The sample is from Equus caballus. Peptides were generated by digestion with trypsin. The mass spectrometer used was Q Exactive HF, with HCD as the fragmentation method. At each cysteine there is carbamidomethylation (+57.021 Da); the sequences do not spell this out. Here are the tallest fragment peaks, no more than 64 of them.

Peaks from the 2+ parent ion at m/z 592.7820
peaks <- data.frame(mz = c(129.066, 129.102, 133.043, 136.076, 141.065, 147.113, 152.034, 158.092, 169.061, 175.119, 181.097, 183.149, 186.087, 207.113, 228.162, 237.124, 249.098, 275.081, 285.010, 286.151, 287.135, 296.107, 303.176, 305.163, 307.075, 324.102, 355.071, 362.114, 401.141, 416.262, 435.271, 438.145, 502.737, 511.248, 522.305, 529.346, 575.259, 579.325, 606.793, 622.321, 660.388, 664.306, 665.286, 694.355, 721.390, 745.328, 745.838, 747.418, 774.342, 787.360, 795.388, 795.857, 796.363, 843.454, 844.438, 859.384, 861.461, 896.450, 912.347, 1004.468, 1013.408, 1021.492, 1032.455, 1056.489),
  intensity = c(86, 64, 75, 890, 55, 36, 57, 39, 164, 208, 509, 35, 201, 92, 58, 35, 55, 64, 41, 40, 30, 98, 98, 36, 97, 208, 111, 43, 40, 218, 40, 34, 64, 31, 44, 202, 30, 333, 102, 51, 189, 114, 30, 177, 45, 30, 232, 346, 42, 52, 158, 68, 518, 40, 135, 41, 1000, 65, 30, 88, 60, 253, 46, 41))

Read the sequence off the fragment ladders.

The uncharged mass of the precursor at m/z 592.7820 (2+) is 1183.549 Da.

y series, C-terminal end first, starting from the mass of water plus a proton (19.018):
y1 175.119: +156.101 = R
y2 303.176: +128.057 = Q
y3 416.262: +113.086 = L/I
y4 529.346: +113.084 = L/I
y5 660.388: +131.042 = M
y6 747.418: +87.030 = S
y7 861.461: +114.043 = N
y8 1021.492: +160.031 = C(+57.02)
Step from the last y ion to MH+: 163.06 = Y

b series read N-terminus first; origin at a proton (1.007):
b2 324.102: +323.095 = a gap, perhaps C(+57.02) + Y
b3 438.145: +114.043 = N

The matched peptide is YCNSMILQR, calculated mass 1183.548 Da. Note that the steps do not separate L from I.

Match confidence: 99%
Labelled peaks: 175.119 -> y1 | 303.176 -> y2 | 416.262 -> y3 | 529.346 -> y4 | 660.388 -> y5 | 747.418 -> y6 | 861.461 -> y7 | 1021.492 -> y8 | 511.248 -> y8 2+ | 324.102 -> b2 | 438.145 -> b3 | 158.092 -> y1-NH3 | 286.151 -> y2-NH3 | 843.454 -> y7-H2O | 844.438 -> y7-NH3 | 1004.468 -> y8-NH3 | 502.737 -> y8-NH3 2+ | 296.107 -> a2 | 275.081 -> int CN | 362.114 -> int CNS | 133.043 -> immonium C(cam) | 136.076 -> immonium Y
Likely also present: GQTYDRCTTDGSLFR, charge 3, m/z 592.94; its peaks: 186.087 -> b2 | 287.135 -> b3 | 435.271 -> y3 | 522.305 -> y4 | 579.325 -> y5 | 694.355 -> y6 | 896.450 -> y8